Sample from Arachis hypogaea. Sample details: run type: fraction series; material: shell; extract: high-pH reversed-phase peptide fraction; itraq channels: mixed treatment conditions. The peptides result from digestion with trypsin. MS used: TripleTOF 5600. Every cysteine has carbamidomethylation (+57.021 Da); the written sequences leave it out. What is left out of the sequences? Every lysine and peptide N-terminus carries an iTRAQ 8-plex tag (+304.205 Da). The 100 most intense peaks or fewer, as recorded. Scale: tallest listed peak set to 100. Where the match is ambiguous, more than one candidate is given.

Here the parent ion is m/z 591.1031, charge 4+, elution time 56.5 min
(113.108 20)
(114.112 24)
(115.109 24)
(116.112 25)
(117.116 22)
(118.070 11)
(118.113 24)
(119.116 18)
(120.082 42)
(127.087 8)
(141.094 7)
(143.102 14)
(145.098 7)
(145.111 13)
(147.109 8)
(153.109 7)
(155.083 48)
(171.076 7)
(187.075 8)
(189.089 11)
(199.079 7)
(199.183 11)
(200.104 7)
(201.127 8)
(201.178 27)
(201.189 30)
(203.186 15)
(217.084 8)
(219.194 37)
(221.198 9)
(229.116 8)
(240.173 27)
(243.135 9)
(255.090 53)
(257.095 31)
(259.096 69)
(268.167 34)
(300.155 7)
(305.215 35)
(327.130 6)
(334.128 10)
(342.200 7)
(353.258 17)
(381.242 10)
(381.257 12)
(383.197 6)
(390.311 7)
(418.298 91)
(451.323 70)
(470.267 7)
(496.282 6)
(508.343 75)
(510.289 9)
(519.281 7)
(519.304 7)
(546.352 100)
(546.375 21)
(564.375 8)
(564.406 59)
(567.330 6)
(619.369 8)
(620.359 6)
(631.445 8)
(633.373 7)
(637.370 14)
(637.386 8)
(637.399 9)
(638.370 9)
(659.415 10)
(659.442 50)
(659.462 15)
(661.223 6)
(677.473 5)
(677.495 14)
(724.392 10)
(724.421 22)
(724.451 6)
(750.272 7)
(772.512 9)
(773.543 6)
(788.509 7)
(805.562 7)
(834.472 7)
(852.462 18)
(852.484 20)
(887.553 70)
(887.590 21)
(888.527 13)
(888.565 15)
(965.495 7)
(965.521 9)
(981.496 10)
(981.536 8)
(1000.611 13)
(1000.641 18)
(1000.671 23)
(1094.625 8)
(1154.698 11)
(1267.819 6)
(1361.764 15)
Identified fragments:
451.323  y1 +K
508.343  y2 +G
637.386  y3 +E
724.421  y4 +S
852.462  y6 +GA
981.496  y7 +E
1361.764  y11
418.298  b1 +I
546.352  b2 +Q
659.442  b3 +L
772.512  b4 +L
887.553  b5 +D
1000.641  b6 +L
1154.698  b8 +PG
1267.819  b9 +I
619.369  y3-H2O
620.359  y3-NH3
834.472  y6-H2O
390.311  a1
631.445  a3
268.167  LPG internal
300.155  IEG internal
305.215  cleaved tag
113.108  reporter ion
114.112  reporter ion
115.109  reporter ion
116.112  reporter ion
117.116  reporter ion
118.113  reporter ion
119.116  reporter ion
888.565  b5 isotope
Potential peptides: {"IQLLDLPGIIEGASEGK": 0.99}
Calculated mass: 2360.3776 Da
Error: +2.4 ppm
Cleavages seen: 14 of 16
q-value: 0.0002
Measured neutral mass: 2360.383 Da